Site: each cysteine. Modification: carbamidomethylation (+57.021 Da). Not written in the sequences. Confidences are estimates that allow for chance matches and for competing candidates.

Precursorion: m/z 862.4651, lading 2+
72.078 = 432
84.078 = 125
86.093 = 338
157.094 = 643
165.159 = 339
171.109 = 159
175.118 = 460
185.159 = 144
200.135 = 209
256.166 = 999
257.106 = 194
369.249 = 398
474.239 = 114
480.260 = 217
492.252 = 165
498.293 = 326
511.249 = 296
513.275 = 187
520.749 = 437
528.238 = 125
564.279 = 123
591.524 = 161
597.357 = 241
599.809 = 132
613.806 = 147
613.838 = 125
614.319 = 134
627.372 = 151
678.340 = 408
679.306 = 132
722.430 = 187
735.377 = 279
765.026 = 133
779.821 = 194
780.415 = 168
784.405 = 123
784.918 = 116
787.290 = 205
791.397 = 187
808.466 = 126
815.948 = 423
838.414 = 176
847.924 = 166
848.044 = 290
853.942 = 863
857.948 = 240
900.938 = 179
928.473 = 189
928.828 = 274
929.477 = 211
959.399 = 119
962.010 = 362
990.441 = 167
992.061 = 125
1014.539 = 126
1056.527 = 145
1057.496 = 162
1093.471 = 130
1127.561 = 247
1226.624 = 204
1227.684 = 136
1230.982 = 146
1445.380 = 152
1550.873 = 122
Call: (carb)-LVLEVAQHLGESMVR (0.90)
Modified residues: carbamylation on the N-terminus
Error: +4.0 ppm
Intensity explained: 46%
Neutral mass: 1722.916 Da
Stretches of unproven order: L9-E11, S12-V14
Marked peaks:
m/z 72.08: imm(V)
m/z 86.09: imm(L/I)
m/z 157.09: b(1)
m/z 175.12: y(1)
m/z 256.17: b(2)
m/z 369.25: b(3)
m/z 474.24: y(4)-H2O
m/z 492.25: y(4)
m/z 498.29: b(4)
m/z 564.28: y(10)++
m/z 597.36: b(5)
m/z 613.81: y(11)++
m/z 678.34: y(12)++
m/z 784.41: y(14)++
m/z 791.40: y(7)
m/z 853.94: prec-NH3++
m/z 928.47: y(8)
m/z 929.48: y(8) 13C
m/z 1056.53: y(9)
m/z 1127.56: y(10)
m/z 1226.62: y(11)

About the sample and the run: The origin of the sample is Morus alba. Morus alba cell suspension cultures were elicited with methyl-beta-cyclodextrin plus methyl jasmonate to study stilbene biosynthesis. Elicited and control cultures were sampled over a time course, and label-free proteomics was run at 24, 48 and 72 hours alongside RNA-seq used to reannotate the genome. Sample conditions: material: suspension culture cells; extract: total protein, phenol extraction, tryptic digest; time: 72 h. The proteins had been digested by trypsin. Instrument: 6550 iFunnel Q-TOF LC/MS, CID.